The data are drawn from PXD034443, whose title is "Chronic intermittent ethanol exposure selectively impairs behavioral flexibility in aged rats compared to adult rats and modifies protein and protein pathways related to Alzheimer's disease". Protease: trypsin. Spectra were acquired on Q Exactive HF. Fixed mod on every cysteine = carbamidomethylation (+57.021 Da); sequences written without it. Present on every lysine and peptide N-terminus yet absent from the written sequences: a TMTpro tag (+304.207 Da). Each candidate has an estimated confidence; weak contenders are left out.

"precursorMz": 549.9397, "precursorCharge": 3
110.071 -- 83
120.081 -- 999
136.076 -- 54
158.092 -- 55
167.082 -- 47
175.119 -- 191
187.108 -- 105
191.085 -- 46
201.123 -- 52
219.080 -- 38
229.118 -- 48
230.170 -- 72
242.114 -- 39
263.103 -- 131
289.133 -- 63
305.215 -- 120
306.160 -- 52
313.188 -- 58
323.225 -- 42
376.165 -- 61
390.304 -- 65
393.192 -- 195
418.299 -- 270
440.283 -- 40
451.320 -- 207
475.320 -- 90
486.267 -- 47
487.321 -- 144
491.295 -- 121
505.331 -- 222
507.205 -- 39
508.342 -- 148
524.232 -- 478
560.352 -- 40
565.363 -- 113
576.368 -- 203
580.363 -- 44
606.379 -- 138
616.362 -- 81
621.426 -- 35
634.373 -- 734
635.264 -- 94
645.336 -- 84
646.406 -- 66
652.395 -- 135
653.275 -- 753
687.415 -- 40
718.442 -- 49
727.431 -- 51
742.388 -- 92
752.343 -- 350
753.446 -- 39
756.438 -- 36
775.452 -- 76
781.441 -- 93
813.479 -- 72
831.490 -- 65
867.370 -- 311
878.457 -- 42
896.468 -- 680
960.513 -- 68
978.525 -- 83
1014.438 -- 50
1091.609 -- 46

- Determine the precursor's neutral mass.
  1646.797 Da; that is (m/z − 1.00728) times 3.

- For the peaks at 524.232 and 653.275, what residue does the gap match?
  gap=129.043; residue=glutamate (E); residue mass=129.043

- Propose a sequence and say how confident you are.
  #1 LSEFDVEMSMR - 99%

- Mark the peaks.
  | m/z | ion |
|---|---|
| 175.12 | y1 |
| 306.16 | y2 |
| 393.19 | y3 |
| 524.23 | y4 |
| 653.28 | y5 |
| 752.34 | y6 |
| 867.37 | y7 |
| 1014.44 | y8 |
| 418.30 | b1 |
| 505.33 | b2 |
| 634.37 | b3 |
| 781.44 | b4 |
| 896.47 | b5 |
| 158.09 | y1-NH3 |
| 289.13 | y2-NH3 |
| 376.17 | y3-NH3 |
| 507.21 | y4-NH3 |
| 635.26 | y5-H2O |
| 487.32 | b2-H2O |
| 616.36 | b3-H2O |
| 878.46 | b5-H2O |
| 390.30 | a1 |
| 606.38 | a3 |
| 753.45 | a4 |
| 191.09 | int MS-CO |
| 201.12 | int VE-CO |
| 219.08 | int MS |
| 229.12 | int VE |
| 263.10 | int FD |
| 120.08 | imm(F) |
| 305.22 | intact tag |